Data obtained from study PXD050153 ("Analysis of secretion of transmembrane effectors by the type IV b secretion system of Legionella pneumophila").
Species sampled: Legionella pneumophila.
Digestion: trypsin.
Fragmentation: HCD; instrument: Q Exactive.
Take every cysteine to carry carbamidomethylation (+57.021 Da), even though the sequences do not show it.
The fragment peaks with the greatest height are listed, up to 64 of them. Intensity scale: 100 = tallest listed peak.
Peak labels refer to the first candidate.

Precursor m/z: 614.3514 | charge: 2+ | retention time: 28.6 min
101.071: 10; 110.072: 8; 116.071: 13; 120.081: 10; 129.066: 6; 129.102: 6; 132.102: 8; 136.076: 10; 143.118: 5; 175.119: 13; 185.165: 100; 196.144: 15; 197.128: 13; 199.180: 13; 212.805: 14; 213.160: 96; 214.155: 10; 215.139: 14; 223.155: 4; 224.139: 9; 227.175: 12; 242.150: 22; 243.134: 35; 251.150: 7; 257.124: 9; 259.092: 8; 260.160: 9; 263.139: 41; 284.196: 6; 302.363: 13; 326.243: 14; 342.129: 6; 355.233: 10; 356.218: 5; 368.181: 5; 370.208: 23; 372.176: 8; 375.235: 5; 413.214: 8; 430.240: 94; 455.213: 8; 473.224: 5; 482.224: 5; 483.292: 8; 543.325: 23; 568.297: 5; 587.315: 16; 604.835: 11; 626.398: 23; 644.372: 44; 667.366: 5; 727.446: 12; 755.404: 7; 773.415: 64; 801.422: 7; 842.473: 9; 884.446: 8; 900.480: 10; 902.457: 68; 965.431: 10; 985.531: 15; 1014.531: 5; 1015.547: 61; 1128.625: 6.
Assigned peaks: 175.12 = y1 +R | 430.24 = y4 +PTG | 543.33 = y5 +I | 644.37 = y6 +T | 773.42 = y7 +E | 902.46 = y8 +Q(deam) | 1015.55 = y9 +L | 1128.63 = y10 +L | 213.16 = b2 +VL | 326.24 = b3 +L | 413.21 = y4-NH3 | 755.40 = y7-H2O | 884.45 = y8-H2O | 667.37 = b6-H2O | 185.17 = a2 | 197.13 = TI-H2O internal | 199.18 = LL-CO internal | 215.14 = TI internal | 227.18 = LL internal | 243.13 = LQ(deam) internal | 259.09 = Q(deam)E internal | 356.22 = LLQ(deam) internal | 372.18 = LQ(deam)E internal | 473.22 = LQ(deam)ET internal
Match: VLLQ(deam)ETIPTGR
Chance of being right: 99%
Molecular formula: C54H94N14O18 | Calculated monoisotopic mass: 1226.6871 Da | Intensity explained: 63% | Backbone bonds with an ion: 8 of 10 | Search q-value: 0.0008 | Neutral mass: 1226.688 Da